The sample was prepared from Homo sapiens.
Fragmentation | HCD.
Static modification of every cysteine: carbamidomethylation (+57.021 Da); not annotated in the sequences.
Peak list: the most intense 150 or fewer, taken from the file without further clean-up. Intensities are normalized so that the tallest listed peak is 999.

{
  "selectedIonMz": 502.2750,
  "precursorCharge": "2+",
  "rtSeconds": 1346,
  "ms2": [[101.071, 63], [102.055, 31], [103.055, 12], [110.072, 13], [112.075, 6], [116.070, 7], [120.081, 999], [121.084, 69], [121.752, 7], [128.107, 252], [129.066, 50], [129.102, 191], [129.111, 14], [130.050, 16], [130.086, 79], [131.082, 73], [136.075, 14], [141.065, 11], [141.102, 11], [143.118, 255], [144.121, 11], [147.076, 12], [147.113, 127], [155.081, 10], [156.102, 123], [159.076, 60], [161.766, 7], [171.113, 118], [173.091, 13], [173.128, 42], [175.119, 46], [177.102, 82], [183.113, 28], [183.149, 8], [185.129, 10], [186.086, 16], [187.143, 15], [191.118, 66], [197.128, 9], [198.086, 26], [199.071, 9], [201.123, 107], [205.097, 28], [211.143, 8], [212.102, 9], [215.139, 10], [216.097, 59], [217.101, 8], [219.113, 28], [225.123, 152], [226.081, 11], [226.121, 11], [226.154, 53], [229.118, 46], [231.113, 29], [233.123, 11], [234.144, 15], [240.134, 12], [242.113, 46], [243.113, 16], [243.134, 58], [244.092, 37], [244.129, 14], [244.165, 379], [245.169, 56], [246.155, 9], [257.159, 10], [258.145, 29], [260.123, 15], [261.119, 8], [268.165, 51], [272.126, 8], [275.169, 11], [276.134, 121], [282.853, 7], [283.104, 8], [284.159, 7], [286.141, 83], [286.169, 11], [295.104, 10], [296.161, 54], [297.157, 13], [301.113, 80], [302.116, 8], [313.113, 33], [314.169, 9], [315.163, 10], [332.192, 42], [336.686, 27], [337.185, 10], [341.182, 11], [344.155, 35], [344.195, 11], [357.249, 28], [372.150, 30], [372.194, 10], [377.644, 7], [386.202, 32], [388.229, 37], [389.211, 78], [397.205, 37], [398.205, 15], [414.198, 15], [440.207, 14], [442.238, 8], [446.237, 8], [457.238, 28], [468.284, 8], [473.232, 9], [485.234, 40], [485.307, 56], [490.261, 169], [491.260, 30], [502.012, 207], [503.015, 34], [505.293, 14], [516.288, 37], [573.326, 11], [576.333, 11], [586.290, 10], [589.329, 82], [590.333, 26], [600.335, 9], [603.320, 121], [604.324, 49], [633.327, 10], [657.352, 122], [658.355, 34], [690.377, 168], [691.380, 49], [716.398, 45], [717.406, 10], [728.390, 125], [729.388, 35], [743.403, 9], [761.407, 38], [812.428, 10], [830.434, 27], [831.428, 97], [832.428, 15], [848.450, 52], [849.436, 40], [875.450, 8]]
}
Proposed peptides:
  (ac)-LSATVTGGQK, almost certain
Theoretical neutral mass: 1002.5346 Da
Protein: Myelin proteolipid protein (PLP1, P60201)
Position in protein: 113-122
Protein's organism: Homo sapiens
Neutral mass: 1002.535 Da
Order not fixed by the main ion series: none
Fragment matches: 101.071 imm. Q, 128.107 a1, 129.102 y1-H2O, 129.111 a1 isotope, 130.086 y1-NH3, 147.113 y1, 156.102 b1, 198.086 internal TGG-H2O, 215.139 a2, 216.097 internal TGG, 217.101 internal TGG isotope, 225.123 b2-H2O, 242.113 internal SAT-H2O, 243.134 b2, 257.159 y2-H2O, 258.145 y2-NH3, 260.123 internal SAT, 275.169 y2, 296.161 b3-H2O, 314.169 b3, 315.163 y3-NH3, 332.192 y3, 336.686 y7-H2O 2+, 337.185 y7-H2O 2+ isotope, 344.155 internal TGGQ, 389.211 y4, 397.205 b4-H2O, 398.205 b4-H2O isotope, 473.232 y5-NH3, 490.261 y5, 491.260 y5 isotope, 589.329 y6, 590.333 y6 isotope, 690.377 y7, 691.380 y7 isotope, 743.403 y8-H2O, 761.407 y8, 830.434 y9-H2O, 848.450 y9